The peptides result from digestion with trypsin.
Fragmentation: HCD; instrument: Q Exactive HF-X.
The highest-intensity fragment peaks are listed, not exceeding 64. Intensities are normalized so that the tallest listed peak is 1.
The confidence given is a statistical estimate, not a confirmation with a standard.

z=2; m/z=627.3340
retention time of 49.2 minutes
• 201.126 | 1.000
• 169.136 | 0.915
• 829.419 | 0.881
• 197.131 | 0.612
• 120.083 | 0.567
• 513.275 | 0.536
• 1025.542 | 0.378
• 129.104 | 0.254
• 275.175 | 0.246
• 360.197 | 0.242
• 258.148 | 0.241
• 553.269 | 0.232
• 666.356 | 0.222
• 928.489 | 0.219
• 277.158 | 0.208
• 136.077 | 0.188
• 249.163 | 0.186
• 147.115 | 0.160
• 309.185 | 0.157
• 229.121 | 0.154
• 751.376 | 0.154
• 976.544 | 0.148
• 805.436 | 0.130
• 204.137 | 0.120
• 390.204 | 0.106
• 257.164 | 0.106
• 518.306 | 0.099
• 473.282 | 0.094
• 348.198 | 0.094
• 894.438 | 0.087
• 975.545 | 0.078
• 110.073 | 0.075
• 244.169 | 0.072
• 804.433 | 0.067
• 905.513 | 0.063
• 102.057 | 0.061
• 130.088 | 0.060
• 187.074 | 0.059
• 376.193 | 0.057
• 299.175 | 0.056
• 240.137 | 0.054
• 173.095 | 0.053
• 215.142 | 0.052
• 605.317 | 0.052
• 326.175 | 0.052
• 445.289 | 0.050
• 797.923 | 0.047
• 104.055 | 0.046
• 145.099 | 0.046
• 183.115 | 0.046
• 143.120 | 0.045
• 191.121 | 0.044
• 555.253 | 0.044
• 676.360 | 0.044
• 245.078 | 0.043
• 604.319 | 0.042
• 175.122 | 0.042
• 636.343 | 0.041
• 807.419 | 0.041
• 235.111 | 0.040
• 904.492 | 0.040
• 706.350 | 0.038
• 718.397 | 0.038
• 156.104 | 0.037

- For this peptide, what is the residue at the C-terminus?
  The residue is lysine (K).

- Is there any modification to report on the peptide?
  No, there is none to report.

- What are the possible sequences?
  DIPVYLYDQK - secure, 99%

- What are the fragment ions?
  a2+	201.126
internal-PV-CO	169.136
y6+	829.419
internal-PV	197.131
y8++	513.275
y8+	1025.542
y1-H2O+	129.104
y2+	275.175
internal-PVY	360.197
y2-NH3+	258.148
y4+	553.269
y5+	666.356
y7+	928.489
internal-YL	277.158
imm Y	136.077
internal-YL-CO	249.163
y1+	147.115
b2+	229.121
internal-PVYLYD	751.376
y3+	390.204
y2-H2O+	257.164
internal-IPVY	473.282
y1-NH3+	130.088
b3+	326.175
internal-YLYD	555.253
internal-PVYLY	636.343